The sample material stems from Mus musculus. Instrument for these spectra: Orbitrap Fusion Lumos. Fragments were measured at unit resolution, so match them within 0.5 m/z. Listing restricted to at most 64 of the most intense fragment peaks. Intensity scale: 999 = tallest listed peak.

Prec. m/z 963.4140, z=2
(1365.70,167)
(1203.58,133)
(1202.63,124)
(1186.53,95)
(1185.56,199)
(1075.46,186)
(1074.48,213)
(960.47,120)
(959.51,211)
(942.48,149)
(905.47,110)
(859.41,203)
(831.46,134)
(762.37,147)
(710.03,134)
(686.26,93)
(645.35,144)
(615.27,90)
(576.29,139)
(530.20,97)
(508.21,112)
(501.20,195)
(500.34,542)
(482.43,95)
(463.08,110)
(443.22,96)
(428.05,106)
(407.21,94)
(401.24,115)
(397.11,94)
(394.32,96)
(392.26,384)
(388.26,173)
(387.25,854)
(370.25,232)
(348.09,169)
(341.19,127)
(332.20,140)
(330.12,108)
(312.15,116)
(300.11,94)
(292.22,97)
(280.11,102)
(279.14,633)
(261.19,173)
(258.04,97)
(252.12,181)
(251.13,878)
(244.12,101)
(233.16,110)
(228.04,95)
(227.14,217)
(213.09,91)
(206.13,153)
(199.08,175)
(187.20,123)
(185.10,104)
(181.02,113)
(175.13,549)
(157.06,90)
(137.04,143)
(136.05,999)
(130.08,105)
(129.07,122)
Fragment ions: 175.13 = y1, 387.25 = y3, 500.34 = y4, 615.27 = y5, 762.37 = y6, 279.14 = b2, 392.26 = b3, 157.06 = y1-H2O, 370.25 = y3-NH3, 831.46 = y7-H3PO4, 959.51 = y8-H3PO4, 1074.48 = y9-H3PO4, 1202.63 = y10-H3PO4, 1365.70 = y11-H3PO4, 261.19 = b2-H2O, 251.13 = a2, 136.05 = immonium Y, 388.26 = y3 iso1, 501.20 = y4 iso1, 960.47 = y8-H3PO4 iso1
Suggested sequence: MFLAYQDQS[+79.9663]FDIPDR
Chance of being right: 0.99
Also possible: none found
Chemical formula: C83H121N20O29PS | Theoretical neutral mass: 1924.8067 Da | Error: +3.5 ppm | Cleavages seen: 7 of 14 | Source protein: Lysosomal-trafficking regulator (Lyst, P97412) | Protein's organism: Mus musculus | Neutral mass: 1924.813 Da | Stretches of unproven order: M1-F2, A4-S9, P13-D14